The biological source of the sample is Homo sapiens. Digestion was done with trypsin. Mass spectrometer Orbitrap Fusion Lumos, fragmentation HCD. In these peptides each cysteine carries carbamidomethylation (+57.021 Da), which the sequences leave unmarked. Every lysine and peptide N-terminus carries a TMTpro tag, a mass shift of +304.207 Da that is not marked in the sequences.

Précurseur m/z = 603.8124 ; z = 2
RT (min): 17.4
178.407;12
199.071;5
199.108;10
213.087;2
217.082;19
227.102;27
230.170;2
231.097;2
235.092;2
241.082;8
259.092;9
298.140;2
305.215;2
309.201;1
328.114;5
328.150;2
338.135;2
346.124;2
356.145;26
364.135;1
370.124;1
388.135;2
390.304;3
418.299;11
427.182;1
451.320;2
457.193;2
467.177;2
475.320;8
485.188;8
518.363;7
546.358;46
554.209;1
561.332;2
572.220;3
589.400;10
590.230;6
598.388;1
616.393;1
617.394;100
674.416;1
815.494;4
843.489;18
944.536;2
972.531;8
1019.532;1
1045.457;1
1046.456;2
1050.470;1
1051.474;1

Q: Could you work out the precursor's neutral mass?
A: A neutral mass of 1205.610 Da follows from (m/z − 1.00728) × 2.

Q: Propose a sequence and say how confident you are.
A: LGAAPEEES
Estimated probability: 99%

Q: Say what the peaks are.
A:
- PE-CO internal, 199.108
- y(2)-H2O, 217.082
- PE internal, 227.102
- EE-CO internal, 231.097
- y(2), 235.092
- EE-H2O internal, 241.082
- EE internal, 259.092
- APE internal, 298.140
- intact tag, 305.215
- PEE-H2O internal, 338.135
- y(3)-H2O, 346.124
- PEE internal, 356.145
- y(3), 364.135
- EEE-H2O internal, 370.124
- EEE internal, 388.135
- a(1), 390.304
- b(1), 418.299
- APEE internal, 427.182
- b(2), 475.320
- PEEE internal, 485.188
- a(3), 518.363
- b(3), 546.358
- y(5)-H2O, 572.220
- a(4), 589.400
- y(5), 590.230
- b(4), 617.394
- a(6), 815.494
- b(6), 843.489
- a(7), 944.536
- b(7), 972.531

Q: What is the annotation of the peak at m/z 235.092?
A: m/z 235.092 = y(2); the last 2 residues (ES), charge 1+.

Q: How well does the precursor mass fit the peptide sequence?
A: Calculation gives m/z 603.8123, hence an error of +0.2 ppm.

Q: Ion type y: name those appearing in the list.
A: y2, y3 and y5.

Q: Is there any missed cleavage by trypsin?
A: Missed sites: 0.